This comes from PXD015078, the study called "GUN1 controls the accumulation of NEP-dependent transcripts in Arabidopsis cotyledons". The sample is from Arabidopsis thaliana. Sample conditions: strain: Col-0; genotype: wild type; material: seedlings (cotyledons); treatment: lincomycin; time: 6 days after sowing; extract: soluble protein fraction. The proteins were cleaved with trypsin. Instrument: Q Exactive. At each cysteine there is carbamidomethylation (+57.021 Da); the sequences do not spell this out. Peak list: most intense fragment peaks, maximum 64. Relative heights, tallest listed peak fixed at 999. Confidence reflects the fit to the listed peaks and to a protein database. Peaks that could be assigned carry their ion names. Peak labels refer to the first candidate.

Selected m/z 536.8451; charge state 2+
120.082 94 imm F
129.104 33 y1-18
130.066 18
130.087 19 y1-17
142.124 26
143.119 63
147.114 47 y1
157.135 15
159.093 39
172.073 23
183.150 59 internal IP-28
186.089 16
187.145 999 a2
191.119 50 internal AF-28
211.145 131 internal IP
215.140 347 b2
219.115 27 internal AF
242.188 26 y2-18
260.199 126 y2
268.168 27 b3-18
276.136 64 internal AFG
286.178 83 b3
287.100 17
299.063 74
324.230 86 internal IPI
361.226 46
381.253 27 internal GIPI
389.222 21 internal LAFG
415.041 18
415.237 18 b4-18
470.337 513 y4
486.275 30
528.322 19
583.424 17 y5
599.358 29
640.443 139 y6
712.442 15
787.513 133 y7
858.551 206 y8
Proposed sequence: TLAFGIPIIK - firm, 99%
Modifications: none
Monoisotopic mass: 1071.6692 Da
Precursor error: +6.0 ppm
Bonds covered: 7 of 9
Measured neutral mass: 1071.676 Da